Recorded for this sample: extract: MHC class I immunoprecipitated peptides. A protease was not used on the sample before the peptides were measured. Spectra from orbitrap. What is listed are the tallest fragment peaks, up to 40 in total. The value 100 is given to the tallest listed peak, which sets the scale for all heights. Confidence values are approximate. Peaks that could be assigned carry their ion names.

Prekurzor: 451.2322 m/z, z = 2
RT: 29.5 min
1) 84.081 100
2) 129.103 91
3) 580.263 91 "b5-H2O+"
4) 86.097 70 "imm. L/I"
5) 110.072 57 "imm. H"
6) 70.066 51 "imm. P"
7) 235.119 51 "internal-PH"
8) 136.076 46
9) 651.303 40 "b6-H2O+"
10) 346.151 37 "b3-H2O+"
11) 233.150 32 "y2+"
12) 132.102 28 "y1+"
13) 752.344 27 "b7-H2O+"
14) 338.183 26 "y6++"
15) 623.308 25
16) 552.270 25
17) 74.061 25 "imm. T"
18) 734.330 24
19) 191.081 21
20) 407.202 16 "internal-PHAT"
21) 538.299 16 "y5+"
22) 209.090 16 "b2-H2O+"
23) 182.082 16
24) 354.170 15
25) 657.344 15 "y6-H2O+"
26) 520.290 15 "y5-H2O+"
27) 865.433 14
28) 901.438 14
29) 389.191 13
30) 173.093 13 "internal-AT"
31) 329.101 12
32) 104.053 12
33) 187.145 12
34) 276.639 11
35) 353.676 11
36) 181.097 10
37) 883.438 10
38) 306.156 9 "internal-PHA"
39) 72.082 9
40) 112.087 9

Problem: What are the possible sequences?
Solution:
  EPHPHATI	0.99

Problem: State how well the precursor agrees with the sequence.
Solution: Calc. m/z 451.2300, error +5.0 ppm.